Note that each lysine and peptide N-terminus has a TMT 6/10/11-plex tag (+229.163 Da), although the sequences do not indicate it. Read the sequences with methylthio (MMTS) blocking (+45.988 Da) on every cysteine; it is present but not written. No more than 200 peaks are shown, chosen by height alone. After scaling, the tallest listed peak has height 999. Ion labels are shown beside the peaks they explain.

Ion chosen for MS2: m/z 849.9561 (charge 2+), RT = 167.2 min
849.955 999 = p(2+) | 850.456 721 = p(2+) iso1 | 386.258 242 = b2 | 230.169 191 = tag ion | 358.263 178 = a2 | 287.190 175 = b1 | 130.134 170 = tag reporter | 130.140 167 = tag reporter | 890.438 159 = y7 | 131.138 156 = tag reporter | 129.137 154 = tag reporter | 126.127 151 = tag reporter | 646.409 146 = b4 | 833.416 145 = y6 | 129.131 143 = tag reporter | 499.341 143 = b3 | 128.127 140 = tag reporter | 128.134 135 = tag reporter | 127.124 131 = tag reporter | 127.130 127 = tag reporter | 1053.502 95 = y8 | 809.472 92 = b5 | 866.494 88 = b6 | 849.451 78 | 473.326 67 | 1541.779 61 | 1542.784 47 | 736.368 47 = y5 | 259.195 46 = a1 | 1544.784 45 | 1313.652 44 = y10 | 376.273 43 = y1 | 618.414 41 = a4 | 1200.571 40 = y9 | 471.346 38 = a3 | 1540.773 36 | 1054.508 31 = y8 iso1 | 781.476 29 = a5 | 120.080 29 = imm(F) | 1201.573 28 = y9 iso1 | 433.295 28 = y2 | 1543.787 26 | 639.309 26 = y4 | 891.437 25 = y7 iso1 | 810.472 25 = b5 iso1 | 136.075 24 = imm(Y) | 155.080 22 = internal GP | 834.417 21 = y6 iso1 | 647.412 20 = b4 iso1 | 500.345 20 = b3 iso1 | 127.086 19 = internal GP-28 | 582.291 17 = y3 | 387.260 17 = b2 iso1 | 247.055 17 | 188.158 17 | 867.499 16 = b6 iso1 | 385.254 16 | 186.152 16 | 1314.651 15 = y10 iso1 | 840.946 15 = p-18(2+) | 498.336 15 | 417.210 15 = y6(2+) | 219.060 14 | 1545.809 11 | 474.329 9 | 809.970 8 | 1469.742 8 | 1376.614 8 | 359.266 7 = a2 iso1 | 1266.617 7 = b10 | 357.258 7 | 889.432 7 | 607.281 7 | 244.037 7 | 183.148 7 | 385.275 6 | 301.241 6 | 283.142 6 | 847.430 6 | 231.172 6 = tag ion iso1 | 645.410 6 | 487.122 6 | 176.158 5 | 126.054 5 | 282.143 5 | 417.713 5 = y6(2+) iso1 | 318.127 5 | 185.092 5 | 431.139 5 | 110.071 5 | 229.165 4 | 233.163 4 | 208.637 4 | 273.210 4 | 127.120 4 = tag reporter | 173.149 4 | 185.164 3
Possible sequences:
* GVLFYGPPGCGK | high, 99%
Chemical formula: C73[13C]8H125N15[15N]2O18S2 | Calculated mass: 1697.9039 Da | Matched intensity: 90% | Backbone bonds with an ion: 11 of 11 | Measured neutral mass: 1697.898 Da

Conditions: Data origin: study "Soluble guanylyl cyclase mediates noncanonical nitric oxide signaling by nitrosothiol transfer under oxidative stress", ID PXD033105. Species listed for the study: Mus musculus and Rattus norvegicus. Protein digestion was performed with trypsin. The measurements were made on Q Exactive HF.